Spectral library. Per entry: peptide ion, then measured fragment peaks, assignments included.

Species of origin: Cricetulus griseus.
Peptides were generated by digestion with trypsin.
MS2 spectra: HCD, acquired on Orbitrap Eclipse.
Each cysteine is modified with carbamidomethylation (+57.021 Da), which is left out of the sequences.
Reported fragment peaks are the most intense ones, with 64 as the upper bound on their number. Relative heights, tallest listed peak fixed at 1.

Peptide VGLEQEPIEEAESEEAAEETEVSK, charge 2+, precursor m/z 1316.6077
171.112   0.14 (int GL);
174.160   0.11;
175.119   0.30;
181.626   0.76;
183.149   0.19;
186.076   0.15;
204.086   0.47;
234.144   0.41 (y2);
240.097   0.37 (int EQ-H2O);
241.082   0.12 (int EE-H2O);
243.133   0.22 (int LE);
258.108   0.66 (int EQ);
259.092   0.16 (int EE);
270.181   0.25 (b3);
300.155   0.20 (int GLE);
333.213   0.28 (y3);
340.186   0.19 (int EPI);
353.218   0.19;
369.139   0.21 (int EQE-H2O);
371.229   0.16 (a4);
381.212   0.20 (b4-H2O);
387.151   0.17 (int EQE);
397.172   0.27;
399.223   0.46 (b4);
428.213   0.20 (int GLEQ);
451.219   0.11;
462.254   0.13 (y4);
469.229   0.23 (int EPIE);
482.260   0.14;
508.202   0.12;
510.256   0.26 (b5-NH3);
527.282   0.28 (b5);
540.264   0.19 (int PIEEA);
557.255   0.34;
563.303   0.37 (y5);
611.302   0.25;
628.330   0.17 (a6);
638.314   0.16 (b6-H2O);
639.294   0.13 (b6-NH3);
656.324   0.53 (b6);
669.308   0.23 (int PIEEAE);
692.344   0.32 (y6);
821.385   0.44 (y7);
866.454   0.13 (b8);
885.378   0.13;
892.422   0.43 (y8);
963.459   0.40 (y9);
1014.426   0.15;
1085.462   0.13;
1092.502   0.47 (y10);
1201.587   0.20;
1221.545   0.18 (y11);
1299.603   0.20;
1308.573   0.56 (y12);
1414.571   0.16;
1437.608   0.28 (y13);
1508.650   0.50 (y14);
1516.620   0.12;
1619.712   0.22;
1637.695   0.29 (y15);
1748.726   0.13 (y16-H2O);
1766.733   0.34 (y16);
1958.882   0.14 (y18-H2O);
1976.868   1.00 (y18)
Match confidence: 99%

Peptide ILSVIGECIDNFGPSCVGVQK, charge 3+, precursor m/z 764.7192
175.119   0.20;
181.620   0.14;
181.630   0.16;
199.181   0.34 (a2);
201.124   0.29;
207.113   0.47;
227.176   0.28 (b2);
229.119   0.23;
235.108   0.30;
244.166   0.15;
253.191   0.16;
258.145   0.15 (y2-NH3);
275.172   0.14 (y2);
296.197   0.19 (b3-H2O);
300.192   0.12 (int LSV);
314.208   0.13 (b3);
316.151   0.12;
332.125   0.29;
341.219   0.95;
350.135   0.67;
395.266   0.27 (b4-H2O);
413.276   0.25 (b4);
416.255   0.14;
431.262   0.31 (y4);
435.224   0.22;
437.727   0.49 (y8 2+);
463.219   0.20;
466.237   0.24 (y9 2+);
530.331   0.12 (y5);
564.250   0.16;
599.323   0.19;
690.361   0.17 (y6);
741.348   0.24;
744.426   0.14;
748.373   0.30;
772.355   0.17;
777.393   0.22 (y7);
789.394   0.18;
797.888   0.12;
798.391   0.22;
840.906   0.13;
841.405   0.58;
859.454   0.17;
874.446   0.83 (y8);
914.939   0.44;
915.441   0.92;
928.450   0.15;
931.469   1.00 (y9);
949.407   0.16;
971.983   0.24;
988.496   0.15;
989.499   0.20;
1028.995   0.16;
1029.495   0.54;
1073.013   0.36;
1078.535   0.19 (y10);
1151.561   0.12;
1152.564   0.22;
1280.599   0.12;
1281.607   0.23;
1307.607   0.12 (y12);
1410.646   0.21;
1481.687   0.22;
1482.686   0.24
Match confidence: 99%

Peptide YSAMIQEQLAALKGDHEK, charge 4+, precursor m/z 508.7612
157.134   0.13 (int LA-CO);
175.119   0.17;
185.129   0.13 (int LA);
185.165   0.13;
201.124   0.25;
217.137   0.14;
223.108   0.22 (a2);
223.156   0.24;
229.119   0.13;
233.092   0.32 (b2-H2O);
240.098   0.23 (int QE-H2O);
241.082   0.20;
242.150   0.26 (int IQ);
251.103   0.16 (b2);
251.151   0.39;
258.109   0.29 (int QE);
290.117   0.18 (int SAM);
304.130   0.83 (b3-H2O);
322.140   0.94 (b3);
353.183   0.17;
369.141   0.21;
377.183   0.33;
403.202   0.17 (int SAMI);
413.215   0.36 (y3);
425.186   0.30 (a4);
441.857   0.19;
449.244   0.30 (y8 2+);
453.181   0.62 (b4);
483.923   0.14;
484.762   0.79 (y9 2+);
488.543   0.17;
494.546   0.38;
532.299   0.13 (y10-H2O 2+);
538.270   0.20 (a5);
541.305   0.76 (y10 2+);
566.266   0.32 (b5);
567.258   0.15 (y5-H2O);
585.264   0.57 (y5);
596.329   0.24 (y11-H2O 2+);
596.823   0.59 (y11-NH3 2+);
605.334   0.44 (y11 2+);
640.268   0.14;
644.317   0.24;
652.337   0.28;
660.850   0.49 (y12-H2O 2+);
662.281   0.25;
669.856   1.00 (y12 2+);
675.343   0.16;
713.359   0.48 (y6);
716.367   0.33;
724.880   0.17 (y13-H2O 2+);
725.373   0.67 (y13-NH3 2+);
733.885   0.30 (y13 2+);
766.426   0.68;
770.348   0.14;
788.426   0.20;
790.426   0.19 (y14 2+);
805.387   0.15;
816.484   0.25;
826.443   0.33 (y7);
879.508   0.20;
897.480   0.44 (y8);
968.517   0.51 (y9);
1081.601   0.22 (y10)
Match confidence: 99%